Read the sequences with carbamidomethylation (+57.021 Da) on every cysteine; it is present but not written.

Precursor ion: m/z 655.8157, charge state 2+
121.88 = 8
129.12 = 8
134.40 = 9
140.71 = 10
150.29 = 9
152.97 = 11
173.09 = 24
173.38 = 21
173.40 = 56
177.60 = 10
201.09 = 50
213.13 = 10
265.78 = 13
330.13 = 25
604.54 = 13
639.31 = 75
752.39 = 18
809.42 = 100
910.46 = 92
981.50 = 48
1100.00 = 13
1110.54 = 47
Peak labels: 639.31 -> y(5) | 752.39 -> y(6) +I | 809.42 -> y(7) +G | 910.46 -> y(8) +T | 981.50 -> y(9) +A | 1110.54 -> y(10) +E | 201.09 -> b(2) +AE | 330.13 -> b(3) +E | 173.09 -> a(2)
Candidate: AEEATGIYETAR, high, 99%
Chemical formula: C55H87N15O22
Mass error: +1.4 ppm
Neutral mass: 1309.617 Da

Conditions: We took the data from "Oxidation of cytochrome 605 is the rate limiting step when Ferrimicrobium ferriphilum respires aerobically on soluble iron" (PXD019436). This sample is of Ferrimicrobium acidiphilum DSM 19497 origin. Proteins were cut into peptides with trypsin. Run on Orbitrap Fusion, fragmented with HCD.